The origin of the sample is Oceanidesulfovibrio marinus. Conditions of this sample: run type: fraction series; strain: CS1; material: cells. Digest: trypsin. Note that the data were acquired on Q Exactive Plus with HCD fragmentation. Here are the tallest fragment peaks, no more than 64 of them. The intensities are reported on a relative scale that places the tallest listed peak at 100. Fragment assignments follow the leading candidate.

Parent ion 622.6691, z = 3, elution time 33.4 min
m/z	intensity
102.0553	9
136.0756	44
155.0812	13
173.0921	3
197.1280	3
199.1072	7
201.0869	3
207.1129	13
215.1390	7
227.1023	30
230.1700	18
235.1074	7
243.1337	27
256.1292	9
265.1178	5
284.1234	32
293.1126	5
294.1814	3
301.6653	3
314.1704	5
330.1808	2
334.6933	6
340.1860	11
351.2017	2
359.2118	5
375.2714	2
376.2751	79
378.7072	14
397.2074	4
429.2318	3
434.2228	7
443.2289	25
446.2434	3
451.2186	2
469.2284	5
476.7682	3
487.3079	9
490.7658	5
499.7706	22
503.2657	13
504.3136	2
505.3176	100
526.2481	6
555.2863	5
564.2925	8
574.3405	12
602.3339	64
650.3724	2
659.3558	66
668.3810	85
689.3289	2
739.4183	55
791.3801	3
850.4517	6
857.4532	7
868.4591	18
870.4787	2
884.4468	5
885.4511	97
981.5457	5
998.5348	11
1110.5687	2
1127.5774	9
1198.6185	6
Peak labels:
376.2751: y1
505.3176: y2
668.3810: y3
334.6933: y3(2+)
739.4183: y4
868.4591: y5
981.5457: y6
359.2118: b1
446.2434: b2
503.2657: b3
602.3339: b4
659.3558: b5
885.4511: b7
998.5348: b8
1127.5774: b9
1198.6185: b10
487.3079: y2-H2O
650.3724: y3-H2O
850.4517: y5-H2O
574.3405: a4
857.4532: a7
155.0812: int. GP
173.0921: int. EA-CO
199.1072: int. PE-CO
201.0869: int. EA
207.1129: int. AY-CO
215.1390: int. EL-CO
227.1023: int. PE
235.1074: int. AY
243.1337: int. EL
265.1178: int. YE-CO
284.1234: int. GPE
293.1126: int. YE
314.1704: int. LEA
340.1860: int. PEL
397.2074: int. GPEL
469.2284: int. PELE
102.0553: imm E
136.0756: imm Y
230.1700: intact tag
Best candidate: (+229.16)-ESGVGPELEAYEK(+229.16) - almost certain
Mods: a TMT 6/10/11-plex tag on the N-terminus and a TMT 6/10/11-plex tag on K13 | Elemental formula: C77[13C]8H134N16[15N]2O28 | Error: +1.6 ppm | Explained intensity: 87% | Source protein: Glucose-6-phosphate 1-dehydrogenase (zwf, A0A6P1ZBF2) | Protein positions: 443-455 | Neutral mass: 1864.985 Da | Order not fixed by the main ion series: P6-E7